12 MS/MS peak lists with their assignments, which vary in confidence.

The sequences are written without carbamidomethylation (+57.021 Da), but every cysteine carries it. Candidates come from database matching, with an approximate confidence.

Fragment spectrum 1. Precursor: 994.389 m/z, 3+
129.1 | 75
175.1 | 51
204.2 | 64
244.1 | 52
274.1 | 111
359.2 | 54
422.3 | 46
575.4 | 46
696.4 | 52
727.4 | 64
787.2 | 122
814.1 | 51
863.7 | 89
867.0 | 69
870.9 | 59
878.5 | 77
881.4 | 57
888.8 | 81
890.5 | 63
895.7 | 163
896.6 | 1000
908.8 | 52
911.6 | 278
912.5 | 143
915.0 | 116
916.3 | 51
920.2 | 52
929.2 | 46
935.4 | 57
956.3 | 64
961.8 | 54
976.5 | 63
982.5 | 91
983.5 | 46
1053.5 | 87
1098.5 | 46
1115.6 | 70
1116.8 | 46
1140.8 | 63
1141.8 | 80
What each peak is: no assignments
Peptide: no reliable match

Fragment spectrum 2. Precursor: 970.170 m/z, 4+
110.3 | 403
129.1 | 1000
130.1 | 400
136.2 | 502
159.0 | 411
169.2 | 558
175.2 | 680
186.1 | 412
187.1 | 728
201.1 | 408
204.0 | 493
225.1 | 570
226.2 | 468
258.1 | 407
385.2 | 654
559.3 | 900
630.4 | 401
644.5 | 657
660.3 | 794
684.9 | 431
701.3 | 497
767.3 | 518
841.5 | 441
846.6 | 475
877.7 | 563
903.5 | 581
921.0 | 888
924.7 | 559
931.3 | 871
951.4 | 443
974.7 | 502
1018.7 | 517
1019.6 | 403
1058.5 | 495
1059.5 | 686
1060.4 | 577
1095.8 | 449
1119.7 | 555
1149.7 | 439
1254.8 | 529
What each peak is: no assignments
Peptide: none found

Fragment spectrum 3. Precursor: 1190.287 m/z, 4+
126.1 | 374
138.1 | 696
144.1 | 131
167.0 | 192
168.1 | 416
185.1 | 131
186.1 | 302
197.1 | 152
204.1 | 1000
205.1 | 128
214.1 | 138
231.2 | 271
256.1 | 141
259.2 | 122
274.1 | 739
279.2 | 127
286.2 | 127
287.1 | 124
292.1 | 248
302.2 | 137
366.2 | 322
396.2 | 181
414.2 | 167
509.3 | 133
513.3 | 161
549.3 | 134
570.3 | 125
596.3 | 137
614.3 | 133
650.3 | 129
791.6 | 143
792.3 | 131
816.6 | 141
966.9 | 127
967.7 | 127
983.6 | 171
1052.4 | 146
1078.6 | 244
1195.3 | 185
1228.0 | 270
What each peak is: no assignments
Peptide: unidentified

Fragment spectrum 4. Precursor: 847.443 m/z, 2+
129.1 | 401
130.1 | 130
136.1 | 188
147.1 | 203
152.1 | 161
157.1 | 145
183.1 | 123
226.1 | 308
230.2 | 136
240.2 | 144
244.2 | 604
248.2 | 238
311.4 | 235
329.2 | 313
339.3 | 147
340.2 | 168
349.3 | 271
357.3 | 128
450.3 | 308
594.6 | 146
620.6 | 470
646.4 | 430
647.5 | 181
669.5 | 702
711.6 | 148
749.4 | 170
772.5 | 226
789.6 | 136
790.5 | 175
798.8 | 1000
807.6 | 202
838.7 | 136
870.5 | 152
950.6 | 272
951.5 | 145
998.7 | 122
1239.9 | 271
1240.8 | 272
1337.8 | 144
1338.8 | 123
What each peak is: a2 129.1, y1 147.1, b2 157.1, b3-18 226.1, y2-18 230.2, b3 244.2, y2 248.2, a4 329.2, b4-18 339.3, y3 349.3, b4 357.3, y4 450.3, y12-98^2 620.6, y6 646.4, y6 M+1 647.5, y12^2 669.5, y8-98 772.5, p-98^2 798.8, p-18^2 838.7, y8 870.5, b10-98 950.6, b10-98 M+1 951.5, y9 998.7, y12-98 1239.9, y11 1240.8, y12 1337.8, y12 M+1 1338.8
Peptide: VGSLPLEKGS(ph)PVTTTK
Confidence: 98%
Other possibilities: none found
Mods: phosphorylation on S10
Elemental formula: C71H125N18O27P
Share of listed intensity explained: 79%

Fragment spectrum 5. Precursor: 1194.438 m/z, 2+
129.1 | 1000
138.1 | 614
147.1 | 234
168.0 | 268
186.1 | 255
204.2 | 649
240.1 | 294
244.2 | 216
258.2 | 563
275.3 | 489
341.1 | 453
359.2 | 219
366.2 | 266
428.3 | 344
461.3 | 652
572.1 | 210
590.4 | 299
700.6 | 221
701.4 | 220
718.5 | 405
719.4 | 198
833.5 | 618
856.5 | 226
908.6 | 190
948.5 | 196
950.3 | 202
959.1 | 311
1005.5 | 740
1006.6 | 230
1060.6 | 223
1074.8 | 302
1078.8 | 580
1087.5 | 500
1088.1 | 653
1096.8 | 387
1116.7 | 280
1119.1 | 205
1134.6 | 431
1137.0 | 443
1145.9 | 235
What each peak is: y1 147.1, b3-18 240.1, b3 258.2, y2 275.3, b4 359.2, b5-98 428.3, y4 461.3, y5 590.4, y6 718.5, y6 M+1 719.4, y7 833.5, y8 948.5, y9 1005.5, y9 M+1 1006.6, y10 1134.6, p-98^2 1145.9
Peptide: TGVTS(ph)TSDS(ph)EEEGDDQEGEKK
Confidence: 20%
Other possibilities: TGVTS(ph)TS(ph)DSEEEGDDQEGEKK (20%); TGVTS(ph)T(ph)SDSEEEGDDQEGEKK (15%); TGVTSTS(ph)DS(ph)EEEGDDQEGEKK (10%); something else (35%)
The doubt is over which residue is modified.

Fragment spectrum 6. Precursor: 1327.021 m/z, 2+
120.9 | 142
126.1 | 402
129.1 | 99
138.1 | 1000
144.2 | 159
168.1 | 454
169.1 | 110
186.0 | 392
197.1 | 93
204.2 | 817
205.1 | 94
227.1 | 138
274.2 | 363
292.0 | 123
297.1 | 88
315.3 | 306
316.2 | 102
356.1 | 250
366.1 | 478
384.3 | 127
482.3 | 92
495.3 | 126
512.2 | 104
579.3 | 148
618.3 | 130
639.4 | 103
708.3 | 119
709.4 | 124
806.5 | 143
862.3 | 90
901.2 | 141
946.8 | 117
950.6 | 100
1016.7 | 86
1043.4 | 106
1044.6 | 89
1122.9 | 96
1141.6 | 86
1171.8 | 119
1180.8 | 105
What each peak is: no assignments
Peptide: unassigned

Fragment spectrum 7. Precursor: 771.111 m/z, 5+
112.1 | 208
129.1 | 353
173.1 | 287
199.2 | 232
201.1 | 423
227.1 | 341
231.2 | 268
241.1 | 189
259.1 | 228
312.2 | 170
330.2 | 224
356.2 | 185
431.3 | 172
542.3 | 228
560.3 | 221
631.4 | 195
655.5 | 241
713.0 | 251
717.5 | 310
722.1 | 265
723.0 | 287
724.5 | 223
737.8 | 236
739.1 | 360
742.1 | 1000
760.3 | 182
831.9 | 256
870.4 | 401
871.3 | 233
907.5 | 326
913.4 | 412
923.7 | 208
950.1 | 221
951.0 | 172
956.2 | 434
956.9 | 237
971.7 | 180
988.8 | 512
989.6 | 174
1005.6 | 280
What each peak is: no assignments
Peptide: unknown

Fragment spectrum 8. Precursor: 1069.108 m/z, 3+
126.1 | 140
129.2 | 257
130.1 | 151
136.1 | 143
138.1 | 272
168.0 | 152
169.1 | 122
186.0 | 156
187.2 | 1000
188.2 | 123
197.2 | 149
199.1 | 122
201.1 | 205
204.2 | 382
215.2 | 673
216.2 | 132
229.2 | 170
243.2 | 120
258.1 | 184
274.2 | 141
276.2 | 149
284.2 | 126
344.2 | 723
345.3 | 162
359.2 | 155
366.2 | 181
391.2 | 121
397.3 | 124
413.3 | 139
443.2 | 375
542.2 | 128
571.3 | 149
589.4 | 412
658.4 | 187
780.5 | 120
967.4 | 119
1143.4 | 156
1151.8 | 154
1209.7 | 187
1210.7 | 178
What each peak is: no assignments
Peptide: no peptide assigned

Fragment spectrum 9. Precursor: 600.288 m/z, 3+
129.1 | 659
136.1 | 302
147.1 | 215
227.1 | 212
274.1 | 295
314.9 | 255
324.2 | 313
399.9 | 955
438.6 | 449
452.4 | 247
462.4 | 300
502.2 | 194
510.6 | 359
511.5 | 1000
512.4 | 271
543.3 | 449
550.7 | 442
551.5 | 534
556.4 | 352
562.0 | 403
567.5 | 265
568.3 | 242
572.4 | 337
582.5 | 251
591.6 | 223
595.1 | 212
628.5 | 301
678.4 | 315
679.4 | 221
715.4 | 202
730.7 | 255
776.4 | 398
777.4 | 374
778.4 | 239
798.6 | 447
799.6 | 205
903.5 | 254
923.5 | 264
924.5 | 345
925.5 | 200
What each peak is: no assignments
Peptide: not identified

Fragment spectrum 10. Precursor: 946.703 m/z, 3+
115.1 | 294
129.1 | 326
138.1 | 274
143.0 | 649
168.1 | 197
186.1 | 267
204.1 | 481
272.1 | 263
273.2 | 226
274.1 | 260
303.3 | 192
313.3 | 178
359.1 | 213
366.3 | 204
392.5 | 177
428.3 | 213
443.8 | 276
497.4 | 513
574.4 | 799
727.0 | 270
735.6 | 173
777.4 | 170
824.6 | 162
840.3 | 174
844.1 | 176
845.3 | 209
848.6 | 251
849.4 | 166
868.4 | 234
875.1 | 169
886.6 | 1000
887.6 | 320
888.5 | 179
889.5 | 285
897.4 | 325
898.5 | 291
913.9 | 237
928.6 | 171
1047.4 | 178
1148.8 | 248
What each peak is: no assignments
Peptide: not identified

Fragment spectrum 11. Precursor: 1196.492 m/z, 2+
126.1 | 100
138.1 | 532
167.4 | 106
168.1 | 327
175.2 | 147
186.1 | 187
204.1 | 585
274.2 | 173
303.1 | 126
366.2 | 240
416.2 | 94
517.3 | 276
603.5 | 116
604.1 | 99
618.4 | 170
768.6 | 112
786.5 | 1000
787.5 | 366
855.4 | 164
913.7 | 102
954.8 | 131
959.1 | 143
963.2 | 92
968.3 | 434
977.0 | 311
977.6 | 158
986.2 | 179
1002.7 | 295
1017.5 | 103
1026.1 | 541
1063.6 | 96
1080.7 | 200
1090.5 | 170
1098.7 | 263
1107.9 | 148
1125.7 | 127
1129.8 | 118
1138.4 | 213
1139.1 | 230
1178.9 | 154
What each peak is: no assignments
Peptide: not identified

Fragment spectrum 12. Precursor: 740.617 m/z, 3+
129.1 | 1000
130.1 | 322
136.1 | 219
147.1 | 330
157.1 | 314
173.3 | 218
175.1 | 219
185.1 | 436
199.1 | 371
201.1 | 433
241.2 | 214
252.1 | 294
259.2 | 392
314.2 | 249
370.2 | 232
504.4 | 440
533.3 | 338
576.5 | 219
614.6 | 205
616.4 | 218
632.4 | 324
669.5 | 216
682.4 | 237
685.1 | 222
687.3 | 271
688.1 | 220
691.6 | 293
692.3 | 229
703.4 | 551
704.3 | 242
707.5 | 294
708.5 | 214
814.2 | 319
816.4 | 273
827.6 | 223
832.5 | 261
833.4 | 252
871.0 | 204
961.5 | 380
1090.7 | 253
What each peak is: y1-18 129.1, y1 147.1, a2 173.3, b2 201.1, y4 504.4, b7-98 616.4, y5 632.4, b8-98 687.3, y6 703.4, y6 M+1 704.3, b9-98 816.4, y7 832.5, y8 961.5, y9 1090.7
Peptide: AESSDS(ph)GAESEEEEAQEEVK
Confidence: 35%
Other possibilities: AESS(ph)DSGAESEEEEAQEEVK (30%); AES(ph)SDSGAESEEEEAQEEVK (25%); AESSDSGAES(ph)EEEEAQEEVK (5%)
The doubt is over which residue is modified.

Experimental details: Organism of origin: Homo sapiens. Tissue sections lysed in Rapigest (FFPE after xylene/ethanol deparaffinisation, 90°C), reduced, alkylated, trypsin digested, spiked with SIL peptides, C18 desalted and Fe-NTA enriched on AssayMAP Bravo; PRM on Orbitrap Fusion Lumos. Measured on Orbitrap Fusion Lumos. MS2 resolution: low (0.5 m/z tolerance).